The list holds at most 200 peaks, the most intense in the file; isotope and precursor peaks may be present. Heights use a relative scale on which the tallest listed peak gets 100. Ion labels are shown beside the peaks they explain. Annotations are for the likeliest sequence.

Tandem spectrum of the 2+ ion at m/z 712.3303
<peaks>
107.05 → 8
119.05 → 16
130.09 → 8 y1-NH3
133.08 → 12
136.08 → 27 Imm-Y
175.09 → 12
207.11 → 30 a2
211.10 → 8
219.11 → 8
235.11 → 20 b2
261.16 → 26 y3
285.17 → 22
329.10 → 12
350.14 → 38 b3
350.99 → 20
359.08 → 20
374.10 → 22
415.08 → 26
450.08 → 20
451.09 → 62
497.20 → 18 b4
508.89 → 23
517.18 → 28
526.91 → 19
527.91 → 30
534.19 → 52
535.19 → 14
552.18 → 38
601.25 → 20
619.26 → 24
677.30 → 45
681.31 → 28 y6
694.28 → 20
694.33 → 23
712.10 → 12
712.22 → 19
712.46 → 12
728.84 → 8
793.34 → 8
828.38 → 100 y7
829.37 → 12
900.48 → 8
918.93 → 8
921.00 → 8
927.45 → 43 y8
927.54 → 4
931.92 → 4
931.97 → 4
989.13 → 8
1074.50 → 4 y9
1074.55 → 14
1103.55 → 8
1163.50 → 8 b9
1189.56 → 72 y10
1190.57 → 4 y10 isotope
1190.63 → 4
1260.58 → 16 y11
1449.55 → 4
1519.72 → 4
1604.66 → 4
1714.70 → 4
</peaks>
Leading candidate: YADFVFQEYGGK (confidence 99%)
PTMs: none; Formula: C68H90N14O20; Theoretical neutral mass: 1422.6456 Da; Explained intensity: 37%; Measured neutral mass: 1422.646 Da

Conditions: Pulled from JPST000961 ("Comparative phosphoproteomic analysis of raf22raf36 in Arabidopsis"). Organism(s): Arabidopsis thaliana. The digesting enzyme was trypsin. Mass spectrometer used: TripleTOF 5600.